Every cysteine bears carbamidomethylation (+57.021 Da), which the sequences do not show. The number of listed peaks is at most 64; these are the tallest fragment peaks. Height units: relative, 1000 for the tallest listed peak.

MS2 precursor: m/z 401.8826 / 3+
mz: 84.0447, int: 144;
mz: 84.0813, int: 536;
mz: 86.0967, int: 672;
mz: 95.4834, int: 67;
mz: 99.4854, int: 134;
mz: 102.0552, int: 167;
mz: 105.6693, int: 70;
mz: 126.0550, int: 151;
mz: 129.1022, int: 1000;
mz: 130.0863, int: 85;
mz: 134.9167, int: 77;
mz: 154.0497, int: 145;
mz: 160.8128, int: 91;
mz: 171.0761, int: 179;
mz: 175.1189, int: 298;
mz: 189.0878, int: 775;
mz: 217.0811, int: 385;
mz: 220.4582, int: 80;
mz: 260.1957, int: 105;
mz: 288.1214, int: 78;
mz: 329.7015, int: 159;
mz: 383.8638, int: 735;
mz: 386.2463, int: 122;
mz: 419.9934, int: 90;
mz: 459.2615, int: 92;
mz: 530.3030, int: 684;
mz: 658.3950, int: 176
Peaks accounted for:
175.1189 y1
459.2615 y4
530.3030 y5
658.3950 y6
329.7015 y6 2+
386.2463 y7 2+
217.0811 b2
189.0878 a2
84.0447 immonium E-H2O
84.0813 immonium K-NH3
86.0967 immonium L/I
102.0552 immonium E
Shortlist: {"SEESLKANVAR": 0.99}
Formula: C49H86N16O19 | Calculated monoisotopic mass: 1202.6255 Da | Mass error: +0.4 ppm | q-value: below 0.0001 | Protein: 60S ribosomal protein L13 (PTTT1_LOCUS20560, A0A8J9X4C2) | Location: 85-95 | Protein's organism: Phaeodactylum tricornutum | Observed mass: 1202.626 Da

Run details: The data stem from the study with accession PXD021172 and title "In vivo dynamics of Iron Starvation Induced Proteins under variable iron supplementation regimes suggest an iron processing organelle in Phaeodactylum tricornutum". The sample was prepared from Phaeodactylum tricornutum. Sample details: material: cells. The digesting enzyme was trypsin. The mass spectrometer used for acquisition was Q Exactive Plus.